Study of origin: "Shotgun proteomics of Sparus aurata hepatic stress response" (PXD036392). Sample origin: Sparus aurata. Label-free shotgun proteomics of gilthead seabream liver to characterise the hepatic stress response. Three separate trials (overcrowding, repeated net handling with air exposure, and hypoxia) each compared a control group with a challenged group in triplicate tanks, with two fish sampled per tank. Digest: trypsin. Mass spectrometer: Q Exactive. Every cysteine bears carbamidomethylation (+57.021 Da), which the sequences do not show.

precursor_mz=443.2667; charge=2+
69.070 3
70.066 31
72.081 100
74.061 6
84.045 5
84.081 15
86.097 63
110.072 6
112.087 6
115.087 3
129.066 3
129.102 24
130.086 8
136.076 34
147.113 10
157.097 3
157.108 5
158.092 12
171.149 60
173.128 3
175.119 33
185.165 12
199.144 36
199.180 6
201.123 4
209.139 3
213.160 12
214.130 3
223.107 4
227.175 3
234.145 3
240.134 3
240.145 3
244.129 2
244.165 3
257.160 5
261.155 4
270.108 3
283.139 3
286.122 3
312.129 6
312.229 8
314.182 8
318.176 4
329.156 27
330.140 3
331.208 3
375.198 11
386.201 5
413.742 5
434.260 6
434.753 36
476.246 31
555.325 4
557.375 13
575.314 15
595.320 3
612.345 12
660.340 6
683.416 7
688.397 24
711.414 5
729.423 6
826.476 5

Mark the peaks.
175.119 -> y1, 331.208 -> y3, 557.375 -> y5, 729.423 -> y7, 214.130 -> b2, 329.156 -> b3, 555.325 -> b5, 612.345 -> b6, 711.414 -> b7, 157.108 -> y1-H2O, 158.092 -> y1-NH3, 257.160 -> y2-NH3, 314.182 -> y3-NH3, 312.129 -> b3-NH3, 595.320 -> b6-NH3, 683.416 -> a7, 434.260 -> prec-H2O++, 434.753 -> prec-NH3++, 129.102 -> internal GV-CO, 157.097 -> internal GV, 199.180 -> internal II-CO, 227.175 -> internal II, 72.081 -> V immonium, 86.097 -> L/I immonium, 112.087 -> R-NH3 immonium

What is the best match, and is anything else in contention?
RGDIIGVR
Confidence: 99%
Alternative assignments: none
Likely interfering peptide: VVIVTGGNK/2 at m/z 443.77, with 147.113 -> y1, 199.144 -> b2, 261.155 -> y2, 312.229 -> b3, 318.176 -> y3, 375.198 -> y4, 476.246 -> y5, 575.314 -> y6, 688.397 -> y7